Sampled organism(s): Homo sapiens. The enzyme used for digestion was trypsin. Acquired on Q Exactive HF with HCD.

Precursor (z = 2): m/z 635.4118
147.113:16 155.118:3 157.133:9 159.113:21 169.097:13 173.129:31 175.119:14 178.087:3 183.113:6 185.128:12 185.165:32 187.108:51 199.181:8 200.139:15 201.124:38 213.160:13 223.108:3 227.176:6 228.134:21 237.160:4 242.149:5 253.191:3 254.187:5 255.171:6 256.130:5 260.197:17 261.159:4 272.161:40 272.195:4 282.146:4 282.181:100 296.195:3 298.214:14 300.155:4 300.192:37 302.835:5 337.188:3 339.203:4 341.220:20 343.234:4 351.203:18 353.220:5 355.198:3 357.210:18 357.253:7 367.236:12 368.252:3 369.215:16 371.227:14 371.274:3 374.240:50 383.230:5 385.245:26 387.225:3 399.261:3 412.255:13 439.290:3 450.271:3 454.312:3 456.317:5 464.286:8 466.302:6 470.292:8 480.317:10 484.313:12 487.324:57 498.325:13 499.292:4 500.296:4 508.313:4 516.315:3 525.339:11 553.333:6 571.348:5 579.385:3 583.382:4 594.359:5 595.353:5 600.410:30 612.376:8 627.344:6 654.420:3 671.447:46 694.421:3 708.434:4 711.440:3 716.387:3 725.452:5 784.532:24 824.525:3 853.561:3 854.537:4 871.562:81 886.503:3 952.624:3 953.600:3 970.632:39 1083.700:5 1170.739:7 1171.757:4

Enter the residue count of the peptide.
It has 12 residues.

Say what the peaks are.
147.113 is y1 | 157.133 is internal-LA-CO | 159.113 is a2 | 169.097 is b2-H2O | 173.129 is internal-SI-CO | 183.113 is internal-SI-H2O | 185.128 is internal-LA | 185.165 is internal-IV-CO | 187.108 is b2 | 199.181 is internal-IL-CO | 200.139 is internal-LN-CO | 201.124 is internal-SI | 213.160 is internal-IV | 227.176 is internal-IL | 228.134 is internal-LN | 260.197 is y2 | 272.161 is internal-SLA | 272.195 is a3 | 282.181 is b3-H2O | 298.214 is internal-LAI | 300.192 is b3 | 341.220 is internal-ILN | 357.210 is y3-NH3 | 371.227 is internal-VSLA | 374.240 is y3 | 385.245 is internal-SLAI | 387.225 is internal-SIVS | 399.261 is b4 | 412.255 is internal-AILN | 487.324 is y4 | 583.382 is y5-NH3 | 600.410 is y5 | 654.420 is y6-NH3 | 671.447 is y6 | 784.532 is y7 | 854.537 is y8-NH3 | 871.562 is y8 | 952.624 is y9-H2O | 953.600 is y9-NH3 | 970.632 is y9 | 1170.739 is y11

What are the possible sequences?
VSIVSLAILNLK (very strong)

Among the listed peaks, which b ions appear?
b2, b3 and b4.